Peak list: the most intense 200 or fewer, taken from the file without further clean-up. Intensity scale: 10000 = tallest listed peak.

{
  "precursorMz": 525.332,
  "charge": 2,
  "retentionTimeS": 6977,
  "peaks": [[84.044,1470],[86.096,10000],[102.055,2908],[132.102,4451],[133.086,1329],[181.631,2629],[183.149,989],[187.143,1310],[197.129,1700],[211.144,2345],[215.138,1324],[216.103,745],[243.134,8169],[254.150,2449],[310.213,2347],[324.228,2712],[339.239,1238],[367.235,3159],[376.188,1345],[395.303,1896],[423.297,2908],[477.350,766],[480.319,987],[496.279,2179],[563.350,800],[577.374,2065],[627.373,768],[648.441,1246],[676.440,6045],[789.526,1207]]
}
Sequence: LPLVPGVLEL, high, 99%
Elemental formula: C51H88N10O13; Species: Arabidopsis thaliana; Precursor neutral mass: 1048.649 Da; Peptide ends: one end was not made by the enzyme; Stretches of unproven order: L1-P2, P5-G6
What each peak is: y1 132.102 | y6 627.373 | b2 211.144 | b3 324.228 | b4 423.297 | b6 577.374 | b7 676.440 | b8 789.526 | y2-H2O 243.134 | a2 183.149 | a4 395.303 | a7 648.441 | int(VP) 197.129 | int(VPG) 254.150 | int(PLV) 310.213 | int(LVPG) 367.235 | int(PGVLE) 496.279 | E-H2O immonium 84.044 | L/I immonium 86.096 | E immonium 102.055

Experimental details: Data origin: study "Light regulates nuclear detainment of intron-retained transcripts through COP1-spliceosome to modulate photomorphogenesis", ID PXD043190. Material from Arabidopsis thaliana was analysed. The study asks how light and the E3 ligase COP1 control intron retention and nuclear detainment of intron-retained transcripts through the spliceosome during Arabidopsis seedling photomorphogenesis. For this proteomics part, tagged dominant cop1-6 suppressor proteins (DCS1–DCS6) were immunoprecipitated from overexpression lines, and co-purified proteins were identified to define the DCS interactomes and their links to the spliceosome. Sample conditions: genotype: DCS2 overexpression (YFP tag); treatment: immunoprecipitation bait DCS2 (YFP tag). Protease for the digest: trypsin. The instrument was Orbitrap Fusion, and the fragmentation method was HCD.